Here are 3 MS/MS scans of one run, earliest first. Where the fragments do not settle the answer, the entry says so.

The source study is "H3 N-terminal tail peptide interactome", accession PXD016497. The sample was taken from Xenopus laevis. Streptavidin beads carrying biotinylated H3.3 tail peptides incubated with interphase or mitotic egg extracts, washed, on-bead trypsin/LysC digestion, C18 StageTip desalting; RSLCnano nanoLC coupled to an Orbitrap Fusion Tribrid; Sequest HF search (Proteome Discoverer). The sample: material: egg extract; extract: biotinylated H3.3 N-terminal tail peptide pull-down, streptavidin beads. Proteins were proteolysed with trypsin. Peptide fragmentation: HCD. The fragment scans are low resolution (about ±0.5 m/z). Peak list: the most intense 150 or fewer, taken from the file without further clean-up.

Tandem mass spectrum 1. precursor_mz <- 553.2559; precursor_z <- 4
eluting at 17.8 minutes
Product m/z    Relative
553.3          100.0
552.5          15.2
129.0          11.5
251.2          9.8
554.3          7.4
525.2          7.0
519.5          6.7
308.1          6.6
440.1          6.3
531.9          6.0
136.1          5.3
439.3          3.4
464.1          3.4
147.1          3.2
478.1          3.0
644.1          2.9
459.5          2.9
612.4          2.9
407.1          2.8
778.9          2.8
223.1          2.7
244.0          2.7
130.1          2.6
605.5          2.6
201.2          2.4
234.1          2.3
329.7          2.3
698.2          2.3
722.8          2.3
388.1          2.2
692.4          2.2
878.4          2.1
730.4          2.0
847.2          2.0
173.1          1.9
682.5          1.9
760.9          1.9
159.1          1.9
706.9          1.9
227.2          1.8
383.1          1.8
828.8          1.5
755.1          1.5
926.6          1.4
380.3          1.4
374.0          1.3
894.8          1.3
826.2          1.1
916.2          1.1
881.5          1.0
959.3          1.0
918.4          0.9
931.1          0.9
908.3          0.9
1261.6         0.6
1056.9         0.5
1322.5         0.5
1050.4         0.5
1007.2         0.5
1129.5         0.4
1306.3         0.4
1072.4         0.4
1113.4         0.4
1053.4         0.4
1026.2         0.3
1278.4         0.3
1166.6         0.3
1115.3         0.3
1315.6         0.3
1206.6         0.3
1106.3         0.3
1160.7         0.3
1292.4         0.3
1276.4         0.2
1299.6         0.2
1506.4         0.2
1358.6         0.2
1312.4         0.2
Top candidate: unidentified
Observed mass: 2208.994 Da

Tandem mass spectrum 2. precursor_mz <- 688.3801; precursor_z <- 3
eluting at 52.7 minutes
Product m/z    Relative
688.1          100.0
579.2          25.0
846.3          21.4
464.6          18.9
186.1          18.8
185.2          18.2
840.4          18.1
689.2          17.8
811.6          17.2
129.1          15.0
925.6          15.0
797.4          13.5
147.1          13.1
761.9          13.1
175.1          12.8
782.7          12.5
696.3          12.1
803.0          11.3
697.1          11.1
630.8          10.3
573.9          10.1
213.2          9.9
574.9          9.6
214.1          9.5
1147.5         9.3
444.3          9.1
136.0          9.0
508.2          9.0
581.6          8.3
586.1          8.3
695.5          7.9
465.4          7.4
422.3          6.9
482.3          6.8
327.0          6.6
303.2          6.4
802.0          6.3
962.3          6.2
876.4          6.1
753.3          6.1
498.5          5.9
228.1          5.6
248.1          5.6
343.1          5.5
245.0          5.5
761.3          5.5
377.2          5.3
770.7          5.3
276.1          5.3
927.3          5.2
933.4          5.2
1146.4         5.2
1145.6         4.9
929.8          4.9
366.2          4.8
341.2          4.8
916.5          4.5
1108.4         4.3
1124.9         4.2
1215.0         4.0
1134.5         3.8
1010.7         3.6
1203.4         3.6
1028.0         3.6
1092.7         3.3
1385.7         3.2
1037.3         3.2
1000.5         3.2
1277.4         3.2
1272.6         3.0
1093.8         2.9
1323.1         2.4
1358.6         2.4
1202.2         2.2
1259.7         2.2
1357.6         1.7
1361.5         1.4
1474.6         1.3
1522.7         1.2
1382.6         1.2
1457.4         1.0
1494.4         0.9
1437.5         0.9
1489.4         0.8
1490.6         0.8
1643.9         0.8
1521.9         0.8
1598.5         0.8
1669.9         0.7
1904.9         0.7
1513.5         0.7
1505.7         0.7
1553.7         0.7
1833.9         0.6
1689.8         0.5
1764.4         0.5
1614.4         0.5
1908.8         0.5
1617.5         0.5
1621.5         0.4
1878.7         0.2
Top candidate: NVEVVHIDIADRNQVLTK, 90%
Calculated mass: 2062.1171 Da | Source protein: Phosphatidylinositol transfer protein alpha isoform (pitpna.S, A0A974DGB6) | Taxon: Xenopus laevis | Observed mass: 2062.118 Da
Annotation: 147.1: y_1 | 248.1: y_2 | 579.2: y_10(2+) | 1272.6: y_11 | 1385.7: y_12 | 1522.7: y_13 | 761.9: y_13(2+) | 811.6: y_14(2+) | 925.6: y_16(2+) | 343.1: b_3 | 129.1: y_1-H2O | 916.5: y_16-H2O(2+) | 186.1: a_2

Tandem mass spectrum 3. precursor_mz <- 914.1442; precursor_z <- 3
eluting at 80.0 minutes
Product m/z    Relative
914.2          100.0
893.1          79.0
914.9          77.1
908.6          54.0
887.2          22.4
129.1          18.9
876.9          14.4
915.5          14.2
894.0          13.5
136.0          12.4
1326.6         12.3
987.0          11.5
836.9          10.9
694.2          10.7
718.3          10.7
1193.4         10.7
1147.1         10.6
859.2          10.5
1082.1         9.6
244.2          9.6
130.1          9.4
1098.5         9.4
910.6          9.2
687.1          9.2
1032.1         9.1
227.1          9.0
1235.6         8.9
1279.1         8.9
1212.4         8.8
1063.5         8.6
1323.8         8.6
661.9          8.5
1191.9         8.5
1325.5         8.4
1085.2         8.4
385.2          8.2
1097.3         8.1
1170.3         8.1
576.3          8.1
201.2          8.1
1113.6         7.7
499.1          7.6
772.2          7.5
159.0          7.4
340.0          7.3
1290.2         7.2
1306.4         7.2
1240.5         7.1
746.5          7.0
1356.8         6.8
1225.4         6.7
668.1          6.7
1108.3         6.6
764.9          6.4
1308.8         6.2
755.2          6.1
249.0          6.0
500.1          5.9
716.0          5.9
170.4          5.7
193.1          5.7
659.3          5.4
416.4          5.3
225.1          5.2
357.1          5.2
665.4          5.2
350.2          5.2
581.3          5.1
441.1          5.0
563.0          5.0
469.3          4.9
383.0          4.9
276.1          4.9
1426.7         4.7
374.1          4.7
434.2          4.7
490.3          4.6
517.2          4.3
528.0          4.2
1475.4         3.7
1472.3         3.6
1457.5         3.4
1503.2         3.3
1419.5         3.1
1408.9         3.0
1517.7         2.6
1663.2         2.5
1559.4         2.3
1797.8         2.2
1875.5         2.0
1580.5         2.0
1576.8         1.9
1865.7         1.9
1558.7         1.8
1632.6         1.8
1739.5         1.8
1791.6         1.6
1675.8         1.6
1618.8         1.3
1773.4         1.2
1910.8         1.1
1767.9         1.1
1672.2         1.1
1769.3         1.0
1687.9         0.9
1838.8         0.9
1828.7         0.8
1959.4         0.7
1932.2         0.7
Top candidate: none found
Observed mass: 2739.411 Da